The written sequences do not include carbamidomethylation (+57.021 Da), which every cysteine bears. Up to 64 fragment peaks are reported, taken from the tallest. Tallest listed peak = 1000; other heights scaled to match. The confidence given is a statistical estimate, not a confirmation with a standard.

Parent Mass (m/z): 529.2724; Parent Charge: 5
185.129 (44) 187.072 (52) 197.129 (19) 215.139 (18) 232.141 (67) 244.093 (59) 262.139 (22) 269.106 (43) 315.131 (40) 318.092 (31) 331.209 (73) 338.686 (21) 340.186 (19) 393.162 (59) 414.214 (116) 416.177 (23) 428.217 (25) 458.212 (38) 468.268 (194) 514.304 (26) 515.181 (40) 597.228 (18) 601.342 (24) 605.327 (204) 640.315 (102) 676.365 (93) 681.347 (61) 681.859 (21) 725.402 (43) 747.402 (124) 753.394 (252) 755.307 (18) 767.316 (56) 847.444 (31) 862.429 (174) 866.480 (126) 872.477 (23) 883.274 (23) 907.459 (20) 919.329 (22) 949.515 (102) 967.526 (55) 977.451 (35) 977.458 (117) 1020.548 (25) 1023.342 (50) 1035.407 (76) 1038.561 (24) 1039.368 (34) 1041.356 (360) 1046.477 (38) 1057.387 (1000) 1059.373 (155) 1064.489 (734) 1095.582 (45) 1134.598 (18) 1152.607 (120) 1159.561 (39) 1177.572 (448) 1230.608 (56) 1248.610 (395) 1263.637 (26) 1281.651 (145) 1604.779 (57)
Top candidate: IYHPELITAGGEIALSDDAAHHVGR
Assignment confidence: firm
Modifications: none
Calculated mass: 2641.3249 Da
Error: +0.3 ppm
Share of listed intensity explained: 66%
Bond coverage: 20 of 24
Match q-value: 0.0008
Species: Enterobacter cloacae
Peaks accounted for: 185.129 is int(IA); 187.072 is int(GE); 197.129 is int(IT-H2O); 215.139 is int(IT); 232.141 is y2; 244.093 is int(GGE); 315.131 is int(AGGE); 318.092 is int(SDD); 331.209 is y3; 338.686 is y6^2; 340.186 is int(PEL); 414.214 is b3; 468.268 is y4; 605.327 is y5; 640.315 is b5; 676.365 is y6; 681.347 is y13^2; 725.402 is a6; 747.402 is y7; 753.394 is b6; 862.429 is y8; 866.480 is b7; 949.515 is b8-H2O; 967.526 is b8; 977.458 is y9; 1020.548 is b9-H2O; 1038.561 is b9; 1046.477 is y10-H2O; 1064.489 is y10; 1095.582 is b10; 1134.598 is b11-H2O; 1152.607 is b11; 1159.561 is y11-H2O; 1177.572 is y11; 1230.608 is y12-H2O; 1248.610 is y12; 1263.637 is b12-H2O; 1281.651 is b12; 1604.779 is y16

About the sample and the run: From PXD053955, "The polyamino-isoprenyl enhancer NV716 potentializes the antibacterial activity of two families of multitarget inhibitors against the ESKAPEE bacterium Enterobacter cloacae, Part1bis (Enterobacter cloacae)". The sample comes from Enterobacter cloacae. Sample details: strain: ATCC 23355; material: cell lysate; extract: streptavidin enrichment of click-labelled proteins. The digesting enzyme was trypsin. These spectra were measured on Q Exactive Plus. These are deconvoluted peaks, so an ion of higher charge, the precursor included, can appear at its 1+ m/z.